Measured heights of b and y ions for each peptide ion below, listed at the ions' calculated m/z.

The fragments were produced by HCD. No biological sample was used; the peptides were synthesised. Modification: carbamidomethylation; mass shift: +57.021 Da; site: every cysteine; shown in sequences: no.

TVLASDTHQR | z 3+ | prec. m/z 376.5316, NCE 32
- 175.119 = 360 [y1]
- 201.123 = 400 [b2]
- 220.622 = 210 [y3^2]
- 271.146 = 290 [y4^2]
- 303.178 = 330 [y2]
- 328.659 = 170 [y5^2]
- 372.175 = 470 [y6^2]
- 407.694 = 420 [y7^2]
- 440.236 = 410 [y3]
- 464.236 = 60 [y8^2]
- 541.284 = 789 [y4]
- 656.311 = 350 [y5]
- 743.343 = 999 [y6]
- 814.380 = 599 [y7]

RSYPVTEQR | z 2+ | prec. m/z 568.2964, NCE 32
- 175.119 = 999 [y1]
- 303.178 = 999 [y2]
- 603.325 = 666 [b5]
- 704.373 = 333 [b6]
- 729.389 = 666 [y6]
- 833.415 = 999 [b7]
- 892.452 = 333 [y7]
- 961.474 = 666 [b8]
- 979.484 = 999 [y8]

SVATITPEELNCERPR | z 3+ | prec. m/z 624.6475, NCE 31
- 175.119 = 20 [y1]
- 187.108 = 240 [b2]
- 258.145 = 50 [b3]
- 272.172 = 40 [y2]
- 359.193 = 30 [b4]
- 428.273 = 30 [y3]
- 472.740 = 20 [y7^2]
- 537.261 = 40 [y8^2]
- 601.783 = 10 [y9^2]
- 650.309 = 380 [y10^2]
- 700.833 = 410 [y11^2]
- 757.375 = 260 [y12^2]
- 807.899 = 330 [y13^2]
- 843.417 = 999 [y14^2]
- 1299.611 = 20 [y10]

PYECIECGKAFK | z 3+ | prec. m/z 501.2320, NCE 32
- 147.113 = 450 [y1]
- 183.113 = 20 [y3^2]
- 261.123 = 579 [b2]
- 275.671 = 40 [y5^2]
- 294.181 = 320 [y2]
- 355.686 = 210 [y6^2]
- 365.218 = 410 [y3]
- 390.166 = 569 [b3]
- 420.208 = 60 [y7^2]
- 476.750 = 80 [y8^2]
- 493.313 = 120 [y4]
- 550.197 = 999 [b4]
- 550.335 = 549 [y5]
- 556.765 = 480 [y9^2]
- 604.757 = 90 [b10^2]
- 621.286 = 320 [y10^2]
- 663.281 = 220 [b5]
- 678.292 = 20 [b11^2]
- 702.818 = 400 [y11^2]
- 710.365 = 929 [y6]
- 792.323 = 100 [b6]
- 839.408 = 729 [y7]
- 952.492 = 270 [y8]
- 1009.375 = 20 [b8]
- 1112.523 = 230 [y9]
- 1241.565 = 40 [y10]

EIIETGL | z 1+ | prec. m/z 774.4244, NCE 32
- 132.102 = 60 [y1]
- 189.123 = 160 [y2]
- 243.134 = 999 [b2]
- 290.171 = 220 [y3]
- 356.218 = 190 [b3]
- 419.214 = 60 [y4]
- 485.261 = 80 [b4]
- 532.298 = 40 [y5]

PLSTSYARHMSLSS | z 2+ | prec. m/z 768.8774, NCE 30
- 193.082 = 120 [y2]
- 211.144 = 609 [b2]
- 298.176 = 330 [b3]
- 393.198 = 50 [y4]
- 399.224 = 110 [b4]
- 507.262 = 220 [b9^2]
- 572.782 = 360 [b10^2]
- 616.298 = 799 [b11^2]
- 620.293 = 50 [y11^2]
- 661.297 = 100 [y6]
- 663.809 = 699 [y12^2]
- 672.840 = 519 [b12^2]
- 716.356 = 519 [b13^2]
- 720.356 = 300 [b7]
- 817.398 = 150 [y7]
- 876.457 = 100 [b8]
- 888.436 = 290 [y8]
- 1013.516 = 180 [b9]
- 1051.499 = 260 [y9]
- 1138.531 = 460 [y10]
- 1144.557 = 170 [b10]
- 1239.579 = 270 [y11]
- 1326.611 = 999 [y12]
- 1439.695 = 170 [y13]

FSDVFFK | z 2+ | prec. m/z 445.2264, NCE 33
- 147.113 = 400 [y1]
- 235.108 = 210 [b2]
- 294.181 = 769 [y2]
- 350.135 = 150 [b3]
- 441.250 = 529 [y3]
- 540.318 = 290 [y4]
- 655.345 = 999 [y5]